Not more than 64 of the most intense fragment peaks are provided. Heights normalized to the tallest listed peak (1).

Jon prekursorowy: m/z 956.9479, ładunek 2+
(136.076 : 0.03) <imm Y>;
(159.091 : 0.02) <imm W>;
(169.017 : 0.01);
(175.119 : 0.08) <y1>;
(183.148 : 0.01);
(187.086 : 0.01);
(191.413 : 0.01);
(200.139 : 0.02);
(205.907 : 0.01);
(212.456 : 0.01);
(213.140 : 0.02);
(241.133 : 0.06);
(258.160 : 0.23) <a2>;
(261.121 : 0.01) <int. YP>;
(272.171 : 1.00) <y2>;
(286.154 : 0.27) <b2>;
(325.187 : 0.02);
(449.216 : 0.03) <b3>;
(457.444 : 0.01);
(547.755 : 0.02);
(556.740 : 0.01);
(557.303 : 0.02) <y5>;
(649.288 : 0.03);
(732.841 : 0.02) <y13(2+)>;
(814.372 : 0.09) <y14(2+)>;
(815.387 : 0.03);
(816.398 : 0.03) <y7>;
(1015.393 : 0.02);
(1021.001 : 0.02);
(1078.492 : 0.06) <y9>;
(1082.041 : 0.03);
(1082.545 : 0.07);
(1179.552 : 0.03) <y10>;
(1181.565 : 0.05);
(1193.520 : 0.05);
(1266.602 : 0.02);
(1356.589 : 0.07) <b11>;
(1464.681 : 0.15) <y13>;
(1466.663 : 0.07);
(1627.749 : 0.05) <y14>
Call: WVYPTSTFDC(+57.02)VVADPR
Conf.: 99%
Mods: carbamidomethylation on C10
Molecular formula: C87H125N21O26S
Error: -0.7 ppm
Matched intensity: 78%
Bonds covered: 8 of 15
Source protein: Sorting nexin-9 (SNX9, Q9Y5X1)
Position in protein: 243-258
Taxon: Homo sapiens
Precursor neutral mass: 1911.881 Da

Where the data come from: Species of origin: Homo sapiens. Experimental condition: strain: K562; treatment: none (nuclear proteome); extract: nuclear extract, FASP digest; method: label-free, SAX fractionation; fraction: SAX pH 5. Fragmentation mode: HCD.